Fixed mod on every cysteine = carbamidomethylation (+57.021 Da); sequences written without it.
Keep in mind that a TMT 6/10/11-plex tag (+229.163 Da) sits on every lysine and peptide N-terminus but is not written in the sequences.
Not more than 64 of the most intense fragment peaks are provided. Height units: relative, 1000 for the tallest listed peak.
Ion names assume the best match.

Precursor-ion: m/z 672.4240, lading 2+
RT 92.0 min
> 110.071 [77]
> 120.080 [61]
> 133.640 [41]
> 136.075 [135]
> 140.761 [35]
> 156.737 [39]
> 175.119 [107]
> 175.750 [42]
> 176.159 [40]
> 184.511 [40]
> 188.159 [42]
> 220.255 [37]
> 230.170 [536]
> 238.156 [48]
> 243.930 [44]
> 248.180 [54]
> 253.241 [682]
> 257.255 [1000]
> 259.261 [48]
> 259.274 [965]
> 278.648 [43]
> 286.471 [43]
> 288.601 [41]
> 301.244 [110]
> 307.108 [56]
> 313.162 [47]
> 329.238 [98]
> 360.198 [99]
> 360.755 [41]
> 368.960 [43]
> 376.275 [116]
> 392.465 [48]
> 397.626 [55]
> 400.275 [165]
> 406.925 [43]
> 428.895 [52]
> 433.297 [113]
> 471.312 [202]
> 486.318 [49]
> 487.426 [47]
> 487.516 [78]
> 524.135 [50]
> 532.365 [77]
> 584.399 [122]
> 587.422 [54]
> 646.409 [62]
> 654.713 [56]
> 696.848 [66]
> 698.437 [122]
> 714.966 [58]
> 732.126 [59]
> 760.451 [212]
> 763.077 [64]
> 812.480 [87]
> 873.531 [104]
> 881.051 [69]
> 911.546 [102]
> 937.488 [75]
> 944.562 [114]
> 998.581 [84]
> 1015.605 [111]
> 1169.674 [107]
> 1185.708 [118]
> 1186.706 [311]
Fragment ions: {"230.17": "intact tag", "760.45": "y5", "471.31": "b3", "400.28": "b2", "584.40": "b4", "698.44": "b5", "376.28": "y1", "944.56": "y7", "433.30": "y2", "1015.61": "y8", "301.24": "a1", "873.53": "y6", "911.55": "b7", "329.24": "b1", "812.48": "b6", "998.58": "y8-NH3", "532.37": "y3", "646.41": "y4"}
Proposed peptide: VAAINNVGK (99%)
Formula: C54[13C]8H108N14[15N]2O16
Calculated monoisotopic mass: 1342.8338 Da
Mass error: -0.3 ppm
Intensity explained: 32%
Observed mass: 1342.833 Da
Order not shown by the fragments: none

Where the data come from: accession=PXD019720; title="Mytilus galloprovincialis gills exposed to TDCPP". The sample is from Mytilus galloprovincialis. Sample conditions: run type: fraction series; material: gills; mixed conditions: control, solvent control (acetone) and TDCPP 10 µg/L at 7 and 28 days; extract: high pH reversed-phase peptide fraction; fraction: fraction 7. Enzymatic digestion was performed using trypsin. The instrument in this experiment was LTQ Orbitrap Elite.